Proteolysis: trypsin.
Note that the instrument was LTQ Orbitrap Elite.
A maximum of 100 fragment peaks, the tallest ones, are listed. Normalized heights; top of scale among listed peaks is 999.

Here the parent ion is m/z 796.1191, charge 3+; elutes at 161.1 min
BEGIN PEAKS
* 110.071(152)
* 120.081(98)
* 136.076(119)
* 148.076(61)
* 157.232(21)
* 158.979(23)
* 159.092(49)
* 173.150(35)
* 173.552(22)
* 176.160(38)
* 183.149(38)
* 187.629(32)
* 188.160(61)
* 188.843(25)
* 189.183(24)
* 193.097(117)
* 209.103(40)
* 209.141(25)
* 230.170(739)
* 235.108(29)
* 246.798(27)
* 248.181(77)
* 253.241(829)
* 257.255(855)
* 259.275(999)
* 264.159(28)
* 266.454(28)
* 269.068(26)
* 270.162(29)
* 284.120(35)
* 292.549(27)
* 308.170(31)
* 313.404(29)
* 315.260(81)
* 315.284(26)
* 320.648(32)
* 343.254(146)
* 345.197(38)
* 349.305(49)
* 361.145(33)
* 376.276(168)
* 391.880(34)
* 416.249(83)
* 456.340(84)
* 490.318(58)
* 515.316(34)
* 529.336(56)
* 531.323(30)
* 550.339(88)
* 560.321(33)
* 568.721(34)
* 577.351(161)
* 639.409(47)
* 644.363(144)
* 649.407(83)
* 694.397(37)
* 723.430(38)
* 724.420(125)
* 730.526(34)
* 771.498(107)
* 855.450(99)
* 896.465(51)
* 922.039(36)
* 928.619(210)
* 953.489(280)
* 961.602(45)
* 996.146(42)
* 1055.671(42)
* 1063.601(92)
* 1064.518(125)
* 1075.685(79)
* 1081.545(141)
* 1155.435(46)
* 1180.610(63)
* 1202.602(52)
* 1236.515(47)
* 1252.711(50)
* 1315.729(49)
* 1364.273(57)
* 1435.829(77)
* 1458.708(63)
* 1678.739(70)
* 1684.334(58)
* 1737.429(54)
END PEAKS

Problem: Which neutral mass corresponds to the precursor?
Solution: It comes to 2385.335 Da, via (m/z − 1.00728) × 3.

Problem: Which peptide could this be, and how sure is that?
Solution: [TMT6plex]-IIK[TMT6plex]DFMVQGGDFSNK[TMT6plex] [99%]

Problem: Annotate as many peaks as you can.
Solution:
mz,ion
120.081,F immonium
230.170,whole tag
315.260,a1
343.254,b1
376.276,y1
456.340,b2
490.318,y2
529.336,b5-H2O^2
560.321,y3-NH3
577.351,y3
724.420,y4
896.465,y6
928.619,b4
953.489,y7
1064.518,y8-NH3
1075.685,b5
1081.545,y8
1180.610,y9
1458.708,y11
Likely also present: [TMT6plex]-WVEPNFAEYYAHVSSK[TMT6plex] (3+), giving b2 515.316, y3 550.339, b3 644.363, y4 649.407, b5 855.450, b8 1202.602